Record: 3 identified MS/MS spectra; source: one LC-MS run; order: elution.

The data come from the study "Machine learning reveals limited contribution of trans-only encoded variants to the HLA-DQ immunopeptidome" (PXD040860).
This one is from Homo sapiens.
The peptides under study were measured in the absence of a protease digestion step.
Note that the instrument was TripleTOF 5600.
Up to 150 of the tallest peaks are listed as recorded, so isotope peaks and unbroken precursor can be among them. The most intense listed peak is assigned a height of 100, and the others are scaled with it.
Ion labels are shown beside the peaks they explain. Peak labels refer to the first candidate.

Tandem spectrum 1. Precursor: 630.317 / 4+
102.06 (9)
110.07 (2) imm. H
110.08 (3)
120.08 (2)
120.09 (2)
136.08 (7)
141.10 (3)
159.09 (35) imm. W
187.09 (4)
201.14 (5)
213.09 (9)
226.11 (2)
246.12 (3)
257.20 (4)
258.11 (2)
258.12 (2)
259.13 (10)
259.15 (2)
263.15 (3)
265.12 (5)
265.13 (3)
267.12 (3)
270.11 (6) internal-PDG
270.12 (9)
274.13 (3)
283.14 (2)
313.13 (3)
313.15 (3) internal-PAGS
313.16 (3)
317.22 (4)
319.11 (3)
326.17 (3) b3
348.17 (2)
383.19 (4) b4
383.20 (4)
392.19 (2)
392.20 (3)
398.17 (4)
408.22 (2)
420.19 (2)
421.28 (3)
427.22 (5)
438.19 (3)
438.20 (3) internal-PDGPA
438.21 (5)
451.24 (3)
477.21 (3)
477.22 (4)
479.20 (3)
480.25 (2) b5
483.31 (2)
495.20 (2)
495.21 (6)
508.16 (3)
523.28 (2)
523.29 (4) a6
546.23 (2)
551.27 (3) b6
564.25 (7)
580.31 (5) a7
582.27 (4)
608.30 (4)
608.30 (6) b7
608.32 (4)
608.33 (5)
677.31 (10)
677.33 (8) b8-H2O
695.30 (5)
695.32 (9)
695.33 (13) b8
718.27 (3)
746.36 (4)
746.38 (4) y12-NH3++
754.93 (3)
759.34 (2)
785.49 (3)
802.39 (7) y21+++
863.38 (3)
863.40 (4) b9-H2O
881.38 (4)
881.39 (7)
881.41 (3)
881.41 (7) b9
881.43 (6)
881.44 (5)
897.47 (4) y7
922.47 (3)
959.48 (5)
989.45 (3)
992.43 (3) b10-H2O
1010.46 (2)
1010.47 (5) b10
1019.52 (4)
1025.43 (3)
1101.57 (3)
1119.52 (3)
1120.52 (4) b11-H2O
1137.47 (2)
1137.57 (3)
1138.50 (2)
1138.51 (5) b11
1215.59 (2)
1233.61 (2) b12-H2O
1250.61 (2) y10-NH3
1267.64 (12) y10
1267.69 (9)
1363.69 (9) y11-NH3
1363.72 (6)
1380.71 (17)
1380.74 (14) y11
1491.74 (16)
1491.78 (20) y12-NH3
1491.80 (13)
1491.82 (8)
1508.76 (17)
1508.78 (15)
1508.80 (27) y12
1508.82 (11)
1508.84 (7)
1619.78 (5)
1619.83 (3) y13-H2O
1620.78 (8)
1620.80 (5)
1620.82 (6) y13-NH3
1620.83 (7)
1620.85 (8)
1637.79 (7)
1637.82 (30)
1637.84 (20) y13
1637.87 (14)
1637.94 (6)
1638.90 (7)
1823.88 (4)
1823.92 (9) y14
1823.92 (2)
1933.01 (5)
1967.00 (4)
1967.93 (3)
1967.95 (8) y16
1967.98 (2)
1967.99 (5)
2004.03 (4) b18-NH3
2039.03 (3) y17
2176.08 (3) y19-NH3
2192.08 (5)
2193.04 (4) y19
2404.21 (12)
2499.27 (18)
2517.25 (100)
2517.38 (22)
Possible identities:
#1 LPDGPAGSWEQLIQERRSHEVN (99%)
Modifications: none
Formula: C108H168N34O36
Protein match: Tumor necrosis factor ligand superfamily member 14 (TNFSF14, O43557)

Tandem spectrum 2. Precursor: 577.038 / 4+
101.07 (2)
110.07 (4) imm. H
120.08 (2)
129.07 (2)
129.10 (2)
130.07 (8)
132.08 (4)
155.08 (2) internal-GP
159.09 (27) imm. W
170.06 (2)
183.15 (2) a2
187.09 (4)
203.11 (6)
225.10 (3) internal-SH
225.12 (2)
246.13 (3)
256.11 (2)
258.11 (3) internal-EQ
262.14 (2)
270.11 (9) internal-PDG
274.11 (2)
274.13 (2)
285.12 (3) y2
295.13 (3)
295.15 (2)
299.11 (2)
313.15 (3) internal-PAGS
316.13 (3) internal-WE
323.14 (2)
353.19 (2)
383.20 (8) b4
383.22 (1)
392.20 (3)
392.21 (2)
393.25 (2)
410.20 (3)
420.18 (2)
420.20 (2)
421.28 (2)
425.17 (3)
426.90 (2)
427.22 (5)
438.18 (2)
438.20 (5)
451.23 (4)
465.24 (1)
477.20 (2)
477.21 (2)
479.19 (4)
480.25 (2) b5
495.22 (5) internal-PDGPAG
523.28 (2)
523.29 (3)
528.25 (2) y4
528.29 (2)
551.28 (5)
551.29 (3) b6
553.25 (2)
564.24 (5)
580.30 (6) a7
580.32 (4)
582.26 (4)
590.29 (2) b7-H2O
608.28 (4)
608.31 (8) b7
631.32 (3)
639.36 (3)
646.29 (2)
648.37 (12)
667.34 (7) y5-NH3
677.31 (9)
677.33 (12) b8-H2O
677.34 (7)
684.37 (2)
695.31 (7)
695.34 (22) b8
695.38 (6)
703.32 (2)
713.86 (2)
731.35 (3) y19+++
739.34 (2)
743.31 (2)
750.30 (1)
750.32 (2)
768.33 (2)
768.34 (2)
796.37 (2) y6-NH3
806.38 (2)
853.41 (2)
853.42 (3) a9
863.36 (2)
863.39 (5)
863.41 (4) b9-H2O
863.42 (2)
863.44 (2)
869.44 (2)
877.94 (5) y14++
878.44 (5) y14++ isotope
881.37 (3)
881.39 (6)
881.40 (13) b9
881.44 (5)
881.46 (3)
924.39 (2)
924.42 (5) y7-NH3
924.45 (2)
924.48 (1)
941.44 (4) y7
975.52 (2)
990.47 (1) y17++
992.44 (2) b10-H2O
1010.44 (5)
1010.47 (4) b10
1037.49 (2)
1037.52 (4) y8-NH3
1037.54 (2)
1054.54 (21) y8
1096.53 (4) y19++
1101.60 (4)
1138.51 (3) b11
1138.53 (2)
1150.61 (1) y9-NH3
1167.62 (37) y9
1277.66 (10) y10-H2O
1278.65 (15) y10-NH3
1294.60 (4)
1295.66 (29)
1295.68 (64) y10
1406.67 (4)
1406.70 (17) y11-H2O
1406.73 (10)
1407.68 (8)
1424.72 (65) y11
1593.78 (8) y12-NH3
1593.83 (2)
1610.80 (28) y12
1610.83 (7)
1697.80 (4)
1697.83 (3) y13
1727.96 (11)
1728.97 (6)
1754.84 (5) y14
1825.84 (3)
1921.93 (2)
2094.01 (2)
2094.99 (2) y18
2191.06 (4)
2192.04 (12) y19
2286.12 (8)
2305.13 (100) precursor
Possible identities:
#1 LPDGPAGSWEQLIQERRSHE (99%)
Modifications: none
Formula: C99H153N31O33
Protein match: Tumor necrosis factor ligand superfamily member 14 (TNFSF14, O43557)

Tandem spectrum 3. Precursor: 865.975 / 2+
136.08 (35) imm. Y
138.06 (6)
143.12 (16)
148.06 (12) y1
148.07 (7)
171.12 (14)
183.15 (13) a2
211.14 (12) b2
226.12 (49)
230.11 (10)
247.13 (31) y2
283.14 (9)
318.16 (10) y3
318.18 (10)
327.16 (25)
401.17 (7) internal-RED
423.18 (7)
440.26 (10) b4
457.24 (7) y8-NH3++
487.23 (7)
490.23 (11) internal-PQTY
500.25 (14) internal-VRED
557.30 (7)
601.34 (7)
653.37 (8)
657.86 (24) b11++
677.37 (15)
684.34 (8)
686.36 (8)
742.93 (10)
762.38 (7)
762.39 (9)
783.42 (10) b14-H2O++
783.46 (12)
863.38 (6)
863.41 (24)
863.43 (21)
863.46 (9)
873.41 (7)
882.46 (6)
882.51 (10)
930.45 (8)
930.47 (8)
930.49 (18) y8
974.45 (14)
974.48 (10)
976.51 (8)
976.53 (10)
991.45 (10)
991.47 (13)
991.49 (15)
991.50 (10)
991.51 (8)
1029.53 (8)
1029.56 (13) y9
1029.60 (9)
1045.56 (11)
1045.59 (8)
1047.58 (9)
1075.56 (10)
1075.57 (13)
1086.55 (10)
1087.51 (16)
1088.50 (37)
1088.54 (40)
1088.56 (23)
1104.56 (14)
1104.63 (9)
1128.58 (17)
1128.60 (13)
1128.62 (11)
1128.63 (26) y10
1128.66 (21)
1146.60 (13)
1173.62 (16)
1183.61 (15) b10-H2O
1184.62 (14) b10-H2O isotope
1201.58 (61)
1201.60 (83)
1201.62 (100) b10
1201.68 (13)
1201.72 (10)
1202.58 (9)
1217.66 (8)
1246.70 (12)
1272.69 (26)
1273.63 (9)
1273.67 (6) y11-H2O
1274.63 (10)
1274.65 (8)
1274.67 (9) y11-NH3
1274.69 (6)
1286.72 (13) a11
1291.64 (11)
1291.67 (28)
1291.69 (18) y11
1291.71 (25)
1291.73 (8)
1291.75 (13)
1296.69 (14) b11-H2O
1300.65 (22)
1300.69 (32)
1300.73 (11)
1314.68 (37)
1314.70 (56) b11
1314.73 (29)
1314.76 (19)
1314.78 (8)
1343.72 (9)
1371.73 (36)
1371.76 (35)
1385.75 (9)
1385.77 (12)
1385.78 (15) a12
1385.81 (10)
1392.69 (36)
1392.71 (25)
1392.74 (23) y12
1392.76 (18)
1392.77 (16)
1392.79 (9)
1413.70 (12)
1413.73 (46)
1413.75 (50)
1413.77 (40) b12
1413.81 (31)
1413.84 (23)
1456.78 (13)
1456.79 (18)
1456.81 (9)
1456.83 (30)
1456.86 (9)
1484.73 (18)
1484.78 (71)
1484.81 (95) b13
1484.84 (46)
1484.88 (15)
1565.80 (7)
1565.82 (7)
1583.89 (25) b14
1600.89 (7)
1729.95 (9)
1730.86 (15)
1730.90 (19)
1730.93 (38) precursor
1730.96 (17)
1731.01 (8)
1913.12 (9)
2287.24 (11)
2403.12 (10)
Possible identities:
#1 LPQTYVVREDLVAVE (99%)
Modifications: none
Formula: C78H127N19O25
Protein match: Integral membrane protein 2A (ITM2A, O43736)